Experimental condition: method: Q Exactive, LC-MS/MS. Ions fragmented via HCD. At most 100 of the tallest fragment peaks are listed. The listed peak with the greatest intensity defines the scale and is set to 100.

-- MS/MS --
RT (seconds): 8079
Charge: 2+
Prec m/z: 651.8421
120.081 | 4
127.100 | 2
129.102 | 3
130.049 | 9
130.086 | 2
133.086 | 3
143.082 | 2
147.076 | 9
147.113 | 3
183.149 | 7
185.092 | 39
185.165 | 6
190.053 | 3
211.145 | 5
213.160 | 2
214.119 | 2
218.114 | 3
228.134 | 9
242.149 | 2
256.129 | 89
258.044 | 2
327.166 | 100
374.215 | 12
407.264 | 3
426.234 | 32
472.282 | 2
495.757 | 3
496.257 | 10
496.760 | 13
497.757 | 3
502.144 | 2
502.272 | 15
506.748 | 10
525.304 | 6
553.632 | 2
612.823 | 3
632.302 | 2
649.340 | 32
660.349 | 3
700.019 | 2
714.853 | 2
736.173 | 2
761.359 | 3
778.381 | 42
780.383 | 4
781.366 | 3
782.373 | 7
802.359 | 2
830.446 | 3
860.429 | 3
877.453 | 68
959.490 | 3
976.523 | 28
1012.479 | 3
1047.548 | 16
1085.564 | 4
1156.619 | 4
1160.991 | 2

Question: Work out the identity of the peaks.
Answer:
b4 327.17
b3 256.13
y7 877.45
y6 778.38
b2 185.09
b5 426.23
y5 649.34
y8 976.52
y9 1047.55
y4 502.27
y3 374.22
a3 228.13
y1-17 130.05
y1 147.08
b6 525.30
imm F 120.08
b10 1085.56
b11 1156.62
y7-17 860.43
y2 218.11
y6-17 761.36
y8-17 959.49
int. AAV 242.15
int. AA 143.08
int. AAA 214.12

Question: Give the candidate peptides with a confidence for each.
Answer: (ac)-AAAAVVEFQRAQ
Posterior probability: 99%